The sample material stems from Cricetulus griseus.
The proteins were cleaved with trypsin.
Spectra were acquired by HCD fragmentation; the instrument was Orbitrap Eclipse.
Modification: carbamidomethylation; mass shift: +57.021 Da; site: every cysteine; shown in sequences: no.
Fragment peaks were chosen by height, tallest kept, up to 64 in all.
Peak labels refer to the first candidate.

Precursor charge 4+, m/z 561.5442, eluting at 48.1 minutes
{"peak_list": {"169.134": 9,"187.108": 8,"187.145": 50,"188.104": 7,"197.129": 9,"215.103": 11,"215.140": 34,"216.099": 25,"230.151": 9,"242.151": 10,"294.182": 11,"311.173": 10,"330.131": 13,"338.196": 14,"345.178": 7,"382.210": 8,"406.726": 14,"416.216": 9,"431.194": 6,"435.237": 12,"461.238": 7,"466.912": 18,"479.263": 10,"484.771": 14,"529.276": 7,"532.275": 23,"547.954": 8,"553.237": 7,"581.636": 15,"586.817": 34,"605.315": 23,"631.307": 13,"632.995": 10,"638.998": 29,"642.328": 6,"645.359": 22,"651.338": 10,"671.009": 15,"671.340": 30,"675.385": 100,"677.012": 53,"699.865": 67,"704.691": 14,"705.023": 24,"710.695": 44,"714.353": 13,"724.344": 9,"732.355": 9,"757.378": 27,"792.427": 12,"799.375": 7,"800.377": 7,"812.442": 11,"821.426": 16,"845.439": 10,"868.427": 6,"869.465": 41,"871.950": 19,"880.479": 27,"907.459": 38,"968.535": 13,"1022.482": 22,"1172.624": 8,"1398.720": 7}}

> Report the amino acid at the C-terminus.
Lysine (K).

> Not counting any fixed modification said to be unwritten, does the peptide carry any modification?
No reportable modification.

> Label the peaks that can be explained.
294.18 (y(2) +FK); 479.26 (y(4) +NA); 675.39 (y(6) +PV); 338.20 (y(6)^2); 812.44 (y(7) +H); 406.73 (y(7)^2); 869.47 (y(8) +G); 435.24 (y(8)^2); 968.54 (y(9) +V); 484.77 (y(9)^2); 1172.62 (y(11) +GF); 586.82 (y(11)^2); 651.34 (y(12)^2 +E); 1398.72 (y(13) +P); 699.87 (y(13)^2); 466.91 (y(13)^3); 757.38 (y(14)^2 +D); 821.43 (y(15)^2 +K); 547.95 (y(15)^3); 871.95 (y(16)^2 +T); 581.64 (y(16)^3); 605.32 (y(17)^3 +A); 639.00 (y(18)^3 +T); 677.01 (y(19)^3 +N); 710.70 (y(20)^3 +T); 215.14 (b(2) +LT); 845.44 (b(8)); 642.33 (y(12)-18^2); 197.13 (b(2)-18); 311.17 (b(3)-18); 187.15 (a(2)); 188.10 (internal TN-28); 216.10 (internal TN); 230.15 (internal TK); 345.18 (internal TKD); 382.21 (internal PVNA); 416.22 (internal ATKD); 431.19 (internal PEGF); 529.28 (internal PVNAF)

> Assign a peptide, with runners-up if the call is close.
LTNTATKDPEGFVGHPVNAFK
Confidence: 0.99
Other possibilities: nothing close

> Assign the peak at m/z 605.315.
The ion y(17)^3 gives the peak at m/z 605.315; it corresponds to the last 17 residues (ATKDPEGFVGHPVNAFK), charge 3+.